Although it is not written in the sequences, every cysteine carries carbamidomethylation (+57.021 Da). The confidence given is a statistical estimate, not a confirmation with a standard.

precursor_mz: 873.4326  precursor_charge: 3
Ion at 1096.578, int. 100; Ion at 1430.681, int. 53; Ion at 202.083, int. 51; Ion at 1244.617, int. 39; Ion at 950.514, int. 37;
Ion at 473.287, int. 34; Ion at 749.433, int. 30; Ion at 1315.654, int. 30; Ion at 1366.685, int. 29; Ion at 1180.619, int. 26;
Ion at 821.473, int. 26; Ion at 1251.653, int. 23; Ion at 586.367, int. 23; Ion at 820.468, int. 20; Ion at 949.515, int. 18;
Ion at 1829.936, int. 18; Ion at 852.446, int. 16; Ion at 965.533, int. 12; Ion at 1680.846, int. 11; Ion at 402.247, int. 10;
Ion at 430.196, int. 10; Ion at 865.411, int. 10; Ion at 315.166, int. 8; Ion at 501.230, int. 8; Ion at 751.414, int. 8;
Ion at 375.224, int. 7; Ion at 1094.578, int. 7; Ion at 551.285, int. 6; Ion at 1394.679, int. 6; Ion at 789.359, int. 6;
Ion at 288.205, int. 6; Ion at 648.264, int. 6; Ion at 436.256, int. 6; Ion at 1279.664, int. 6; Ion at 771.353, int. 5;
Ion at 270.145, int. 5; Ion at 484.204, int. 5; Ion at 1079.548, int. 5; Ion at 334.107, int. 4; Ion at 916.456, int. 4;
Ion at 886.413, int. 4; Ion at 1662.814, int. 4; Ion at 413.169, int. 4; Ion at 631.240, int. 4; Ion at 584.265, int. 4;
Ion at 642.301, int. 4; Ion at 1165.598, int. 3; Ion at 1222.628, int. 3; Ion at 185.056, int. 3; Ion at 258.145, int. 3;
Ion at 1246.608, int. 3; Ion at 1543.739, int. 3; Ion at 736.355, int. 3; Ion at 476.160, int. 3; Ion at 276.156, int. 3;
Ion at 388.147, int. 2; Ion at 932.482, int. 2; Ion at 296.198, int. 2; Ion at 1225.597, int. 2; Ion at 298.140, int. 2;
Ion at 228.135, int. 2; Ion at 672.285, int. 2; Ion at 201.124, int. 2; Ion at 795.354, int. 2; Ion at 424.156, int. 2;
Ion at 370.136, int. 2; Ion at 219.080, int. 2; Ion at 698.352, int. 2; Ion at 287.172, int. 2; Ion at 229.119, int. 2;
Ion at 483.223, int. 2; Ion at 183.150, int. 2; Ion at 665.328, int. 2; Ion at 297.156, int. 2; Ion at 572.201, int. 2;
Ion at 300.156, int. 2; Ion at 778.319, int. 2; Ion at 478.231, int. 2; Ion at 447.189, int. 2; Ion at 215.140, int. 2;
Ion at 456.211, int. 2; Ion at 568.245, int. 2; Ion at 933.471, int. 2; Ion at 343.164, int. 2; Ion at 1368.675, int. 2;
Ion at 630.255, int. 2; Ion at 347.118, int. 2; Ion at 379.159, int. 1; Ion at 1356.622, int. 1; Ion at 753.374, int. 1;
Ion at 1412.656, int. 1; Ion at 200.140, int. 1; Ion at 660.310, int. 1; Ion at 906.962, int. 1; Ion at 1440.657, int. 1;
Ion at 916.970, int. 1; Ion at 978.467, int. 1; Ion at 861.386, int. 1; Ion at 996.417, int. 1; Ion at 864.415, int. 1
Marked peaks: y2 +EK (276.16), y3 +V (375.22), y7 (852.45), y8 +I (965.53), y9 +E (1094.58), y10 +A (1165.60), y11 +G (1222.63), y12 +G (1279.66), y13 +D (1394.68), y17 (1829.94), b2 +VT (201.12), b5 +LCW (660.31), b6 +E (789.36), b7 +P (886.41), y2-H2O (258.15), y14-NH3(2+) (753.37), y17-NH3(2+) (906.96), b3-H2O (296.20), b5-H2O (642.30), b6-H2O (771.35)
Best candidate: VTLCWEPPLQDGGAEITNYVVEK (prob. 0.90)
Molecular formula: C117H180N28O38S | Calculated monoisotopic mass: 2617.2734 Da | Error: +1.0 ppm | Cleavages seen: 13 of 22 | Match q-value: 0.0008 | Order taken from the database: V1-T2, L3-W5, P8-Q10, T17-V20, E22-K23

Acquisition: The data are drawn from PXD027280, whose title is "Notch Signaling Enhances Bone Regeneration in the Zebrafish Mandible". Species: Danio rerio. The sample: material: regenerating mandible tissue. Peptides were produced with trypsin as the protease. Which instrument? Q Exactive HF. The peak lists were processed by MaxQuant, which moves fragments of known charge to their 1+ m/z.